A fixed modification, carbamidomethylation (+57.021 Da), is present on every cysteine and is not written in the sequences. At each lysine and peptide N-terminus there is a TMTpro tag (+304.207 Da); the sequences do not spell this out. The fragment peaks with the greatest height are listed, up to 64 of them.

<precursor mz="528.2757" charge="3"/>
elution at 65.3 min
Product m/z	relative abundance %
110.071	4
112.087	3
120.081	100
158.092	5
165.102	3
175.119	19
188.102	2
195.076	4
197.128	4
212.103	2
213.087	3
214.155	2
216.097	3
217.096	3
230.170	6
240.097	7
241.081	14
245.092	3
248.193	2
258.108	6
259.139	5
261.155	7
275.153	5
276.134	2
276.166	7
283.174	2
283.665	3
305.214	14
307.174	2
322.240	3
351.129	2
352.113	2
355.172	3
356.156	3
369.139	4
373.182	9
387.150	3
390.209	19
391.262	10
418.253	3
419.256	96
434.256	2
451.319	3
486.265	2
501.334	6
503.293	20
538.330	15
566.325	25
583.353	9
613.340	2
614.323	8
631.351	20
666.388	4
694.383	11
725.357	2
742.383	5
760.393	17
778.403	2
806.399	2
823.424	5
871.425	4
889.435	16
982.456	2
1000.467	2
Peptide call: NFQEEQINTR, 99%
Precursor error: -1.2 ppm
Matched intensity: 81%
Bonds covered: 9 of 9
Source protein: DnaJ homolog subfamily C member 10 (DNAJC10, Q8IXB1)
Taxon: Homo sapiens
Matched peaks: 175.119: y_1 | 276.166: y_2 | 390.209: y_3 | 503.293: y_4 | 631.351: y_5 | 760.393: y_6 | 889.435: y_7 | 419.256: b_1 | 566.325: b_2 | 694.383: b_3 | 823.424: b_4 | 158.092: y_1-NH3 | 259.139: y_2-NH3 | 373.182: y_3-NH3 | 486.265: y_4-NH3 | 613.340: y_5-H2O | 614.323: y_5-NH3 | 307.174: y_5-H2O²⁺ | 742.383: y_6-H2O | 871.425: y_7-H2O | 1000.467: y_8-NH3 | 806.399: b_4-NH3 | 391.262: a_1 | 538.330: a_2 | 666.388: a_3 | 188.102: int NT-CO | 216.097: int NT | 240.097: int QE-H2O | 258.108: int QE | 276.134: int FQ | 369.139: int QEE-H2O | 387.150: int QEE | 112.087: Imm-R-NH3 | 120.081: Imm-F | 305.214: intact tag

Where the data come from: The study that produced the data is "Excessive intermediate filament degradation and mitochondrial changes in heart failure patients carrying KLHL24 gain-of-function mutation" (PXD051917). Sample: Homo sapiens. Digestion protease: trypsin. These are HCD spectra acquired on Orbitrap Exploris 480.